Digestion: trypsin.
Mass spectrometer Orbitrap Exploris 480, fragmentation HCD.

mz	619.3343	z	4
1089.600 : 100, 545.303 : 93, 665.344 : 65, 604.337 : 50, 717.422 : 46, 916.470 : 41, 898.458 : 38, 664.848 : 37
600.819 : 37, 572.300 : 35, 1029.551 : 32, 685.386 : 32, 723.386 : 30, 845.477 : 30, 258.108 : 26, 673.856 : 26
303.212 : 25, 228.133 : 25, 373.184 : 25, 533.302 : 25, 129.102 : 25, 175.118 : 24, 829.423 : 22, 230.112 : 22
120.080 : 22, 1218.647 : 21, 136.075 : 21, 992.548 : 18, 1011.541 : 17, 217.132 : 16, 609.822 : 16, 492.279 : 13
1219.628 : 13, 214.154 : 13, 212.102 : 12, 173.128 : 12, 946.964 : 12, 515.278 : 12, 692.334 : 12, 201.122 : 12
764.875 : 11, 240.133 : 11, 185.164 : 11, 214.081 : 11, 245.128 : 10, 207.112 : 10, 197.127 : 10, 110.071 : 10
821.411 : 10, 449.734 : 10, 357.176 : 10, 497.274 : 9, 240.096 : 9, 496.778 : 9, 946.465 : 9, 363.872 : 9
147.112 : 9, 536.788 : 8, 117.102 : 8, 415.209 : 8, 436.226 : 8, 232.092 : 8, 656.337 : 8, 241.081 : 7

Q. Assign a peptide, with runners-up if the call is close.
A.
1. KSVAEGLSGSLVQEPFQLATEKR, almost certain

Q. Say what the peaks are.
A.
imm. F	120.080
LS-CO internal	173.128
y1	175.118
LS internal	201.122
SGS-H2O internal	214.081
PF-CO internal	217.132
VQ internal	228.133
QE-CO internal	230.112
SGS internal	232.092
QE-H2O internal	240.096
PF internal	245.128
QE internal	258.108
y2	303.212
VQE internal	357.176
y9+++	363.872
PFQ internal	373.184
b10-H2O++	449.734
y8++	496.778
b5-H2O	497.274
b5	515.278
y4	533.302
y9-NH3++	536.788
y9++	545.303
b6	572.300
y10-H2O++	600.819
y5	604.337
y10++	609.822
y11-H2O++	664.848
y11-NH3++	665.344
y11++	673.856
b7	685.386
y6	717.422
y12++	723.386
y7	845.477
b10-H2O	898.458
b10	916.470
y8	992.548
b11-H2O	1011.541
b11	1029.551
y9	1089.600
y10	1218.647